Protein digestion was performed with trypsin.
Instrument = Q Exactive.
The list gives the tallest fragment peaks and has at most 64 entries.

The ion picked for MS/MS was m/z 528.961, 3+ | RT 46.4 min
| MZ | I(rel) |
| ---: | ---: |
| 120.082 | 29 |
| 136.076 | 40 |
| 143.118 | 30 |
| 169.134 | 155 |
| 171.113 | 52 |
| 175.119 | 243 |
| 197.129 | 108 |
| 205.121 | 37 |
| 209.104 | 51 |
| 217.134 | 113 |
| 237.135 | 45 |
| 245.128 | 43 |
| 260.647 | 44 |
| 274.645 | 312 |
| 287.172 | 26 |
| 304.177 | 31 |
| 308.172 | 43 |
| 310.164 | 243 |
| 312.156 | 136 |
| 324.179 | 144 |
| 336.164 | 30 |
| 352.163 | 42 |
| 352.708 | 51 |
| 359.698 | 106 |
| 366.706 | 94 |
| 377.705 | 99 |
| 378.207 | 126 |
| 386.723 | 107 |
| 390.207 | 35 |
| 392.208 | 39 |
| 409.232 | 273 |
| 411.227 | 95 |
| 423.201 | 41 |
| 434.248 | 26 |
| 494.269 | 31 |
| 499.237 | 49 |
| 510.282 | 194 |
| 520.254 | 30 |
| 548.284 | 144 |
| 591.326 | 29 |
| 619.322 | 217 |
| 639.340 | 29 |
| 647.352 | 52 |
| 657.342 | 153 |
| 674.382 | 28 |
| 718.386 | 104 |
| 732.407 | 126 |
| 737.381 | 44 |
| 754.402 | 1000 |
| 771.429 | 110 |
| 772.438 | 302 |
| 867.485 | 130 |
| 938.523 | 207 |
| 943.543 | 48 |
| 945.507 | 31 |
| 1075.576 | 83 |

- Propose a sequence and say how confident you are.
  VPVDVHALPFTPHR
Match confidence: very high, 99%

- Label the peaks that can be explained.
  y6: 754.40
y3: 409.23
y1: 175.12
internal PVDVHA: 619.32
y8: 938.52
y4: 510.28
a2: 169.13
y5: 657.34
b6²⁺: 324.18
internal PVDVH: 548.28
internal PVD: 312.16
y7: 867.49
internal PF-CO: 217.13
b2: 197.13
b7²⁺: 359.70
b7: 718.39
y6²⁺: 377.71
b4: 411.23
b10: 1075.58
b6: 647.35
internal HA: 209.10
internal VH: 237.14
y6-NH3: 737.38
internal PF: 245.13
internal VHA: 308.17
internal DVH: 352.16
internal DVHA: 423.20
y3-NH3: 392.21
y3²⁺: 205.12
immonium F: 120.08
y5-H2O: 639.34
y7²⁺: 434.25

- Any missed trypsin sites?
  None present.